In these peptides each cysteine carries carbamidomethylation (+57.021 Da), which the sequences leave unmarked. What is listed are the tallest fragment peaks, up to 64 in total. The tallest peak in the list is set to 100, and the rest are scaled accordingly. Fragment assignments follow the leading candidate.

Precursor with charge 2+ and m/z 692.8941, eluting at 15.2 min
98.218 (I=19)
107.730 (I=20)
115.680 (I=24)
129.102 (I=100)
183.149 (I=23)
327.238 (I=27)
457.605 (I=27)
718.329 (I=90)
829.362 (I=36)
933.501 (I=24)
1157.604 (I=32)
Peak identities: y_1-H2O at 129.102 | b_3 at 327.238 | y_7 at 718.329 | y_8-NH3 at 829.362 | y_11 at 1157.604
ID: KVVIVQPNDTGSK 90%
PTMs: none | Theoretical neutral mass: 1383.7722 Da | Bond coverage: 3 of 12 | Stretches of unproven order: K1-V2, I4-Q6, P7-K13

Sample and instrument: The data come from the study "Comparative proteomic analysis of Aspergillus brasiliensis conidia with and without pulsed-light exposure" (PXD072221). Sample: Aspergillus brasiliensis CBS 101740. Conditions of this sample: strain: CBS 101740; material: conidia; treatment: pulsed light; dose: 1.24 J/cm2. Enzyme used for proteolysis: trypsin. The data come from Q Exactive HF.